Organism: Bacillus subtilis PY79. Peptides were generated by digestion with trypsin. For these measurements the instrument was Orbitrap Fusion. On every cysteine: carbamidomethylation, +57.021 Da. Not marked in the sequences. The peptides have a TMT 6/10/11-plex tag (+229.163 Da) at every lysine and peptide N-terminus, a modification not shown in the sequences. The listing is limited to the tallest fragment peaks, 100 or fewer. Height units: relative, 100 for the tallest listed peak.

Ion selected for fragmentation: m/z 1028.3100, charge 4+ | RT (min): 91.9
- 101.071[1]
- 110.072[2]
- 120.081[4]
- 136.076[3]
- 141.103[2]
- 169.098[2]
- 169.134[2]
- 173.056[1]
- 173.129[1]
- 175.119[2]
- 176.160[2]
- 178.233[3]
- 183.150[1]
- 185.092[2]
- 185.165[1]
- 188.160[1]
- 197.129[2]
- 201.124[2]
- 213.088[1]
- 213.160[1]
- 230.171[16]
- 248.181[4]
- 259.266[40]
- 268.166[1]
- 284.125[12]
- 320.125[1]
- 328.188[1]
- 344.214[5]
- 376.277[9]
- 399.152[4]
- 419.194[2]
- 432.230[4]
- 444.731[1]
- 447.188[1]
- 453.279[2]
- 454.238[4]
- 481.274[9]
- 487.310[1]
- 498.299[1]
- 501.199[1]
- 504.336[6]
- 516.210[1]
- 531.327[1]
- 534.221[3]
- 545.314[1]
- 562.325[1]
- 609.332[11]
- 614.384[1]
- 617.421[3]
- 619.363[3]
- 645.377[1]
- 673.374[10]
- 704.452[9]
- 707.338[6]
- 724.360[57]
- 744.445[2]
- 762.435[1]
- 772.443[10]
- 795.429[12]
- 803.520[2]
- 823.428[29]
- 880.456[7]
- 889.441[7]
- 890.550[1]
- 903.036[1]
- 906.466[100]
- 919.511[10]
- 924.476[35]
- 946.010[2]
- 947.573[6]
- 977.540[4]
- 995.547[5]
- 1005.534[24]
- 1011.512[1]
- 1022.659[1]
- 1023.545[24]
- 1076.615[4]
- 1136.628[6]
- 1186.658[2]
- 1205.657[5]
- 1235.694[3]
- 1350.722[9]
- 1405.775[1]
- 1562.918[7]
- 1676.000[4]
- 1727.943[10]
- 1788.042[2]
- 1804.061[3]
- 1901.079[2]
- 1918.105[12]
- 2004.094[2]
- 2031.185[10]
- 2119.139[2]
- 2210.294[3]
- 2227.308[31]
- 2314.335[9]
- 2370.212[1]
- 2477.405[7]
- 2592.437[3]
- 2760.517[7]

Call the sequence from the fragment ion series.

The precursor at m/z 1028.3100, charge 4+, has a neutral mass of 4109.211 Da.

y series, read from the C-terminus, beginning at water plus a proton (19.018):
y1 376.277: +357.259 = K(+229.16)
y2 504.336: +128.059 = Q
y3 617.421: +113.085 = L/I
y4 704.452: +87.031 = S
y5 803.520: +99.068 = V
y6 890.550: +87.030 = S
y7 947.573: +57.023 = G
y8 1076.615: +129.042 = E
y9 1205.657: +129.042 = E
y10 1562.918: +357.261 = K(+229.16)
y11 1676.000: +113.082 = L/I
y12 1804.061: +128.061 = Q
y13 1918.105: +114.044 = N
y14 2031.185: +113.080 = L/I
y16 2227.308: +196.123 = a gap that may be P + V (this step gives no order)
y17 2314.335: +87.027 = S
y18 2477.405: +163.070 = Y
y19 2592.437: +115.032 = D
y21 2760.517: +168.080 = a gap that may be A + P (this step gives no order)
MH+ exceeds the last y ion by 1349.70, corresponding to residues not identified by this step

b-ion ladder, read starting at the N-terminus, from a single proton (1.007):
b1 344.214: +343.207 = N with the terminal +229.16
b2 481.274: +137.060 = H
b3 609.332: +128.058 = Q
b4 724.360: +115.028 = D
b5 823.428: +99.068 = V
b6 924.476: +101.048 = T
b7 1023.545: +99.069 = V
b8 1136.628: +113.083 = L/I
b9 1235.694: +99.066 = V
b10 1350.722: +115.028 = D

Putting the steps together: NHQDVTVLVD(168.080 Da)DYS(196.123 Da)LNQLKEEGSVSLQK. This is not a full sequence. I and L are not distinguished.

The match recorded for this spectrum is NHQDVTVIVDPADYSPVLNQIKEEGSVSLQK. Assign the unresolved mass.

168.080 Da is PA, whose residues add up to 168.090.
196.123 Da is PV, whose residues add up to 196.121.
Its calculated mass is 4109.225 Da, and the precursor gives 4109.211.

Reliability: firm
Peak annotations: 906.466 = b6-H2O | 724.360 = b4 | 924.476 = b6 | 2227.308 = y16 | 823.428 = b5 | 1023.545 = b7 | 1005.534 = b7-H2O | 230.171 = intact tag | 284.125 = internal-DPA | 795.429 = a5 | 1918.105 = y13 | 609.332 = b3 | 2031.185 = y14 | 673.374 = internal-KEEG | 481.274 = b2 | 376.277 = y1 | 2314.335 = y17 | 1350.722 = b10 | 704.452 = y4 | 1562.918 = y10 | 2760.517 = y21 | 2477.405 = y18 | 947.573 = y7 | 1136.628 = b8 | 504.336 = y2 | 707.338 = b4-NH3 | 995.547 = a7 | 344.214 = b1 | 1205.657 = y9 | 1676.000 = y11 | 1076.615 = y8 | 399.152 = internal-DPAD | 534.221 = internal-PADYS | 1235.694 = b9 | 617.421 = y3 | 2210.294 = y16-NH3 | 1804.061 = y12 | 2592.437 = y19 | 136.076 = Imm-Y | 169.134 = internal-PV-CO | 110.072 = Imm-H | 197.129 = internal-PV | 169.098 = internal-PA | 453.279 = a2 | 803.520 = y5 | 185.092 = internal-SP | 201.124 = internal-VT | 1901.079 = y13-NH3 | 141.103 = internal-PA-CO | 447.188 = internal-PADY | 185.165 = internal-VI-CO | 213.160 = internal-VI | 890.550 = y6 | 173.129 = internal-VT-CO | 213.088 = internal-DP | 101.071 = Imm-Q | 487.310 = y2-NH3 | 328.188 = internal-IVD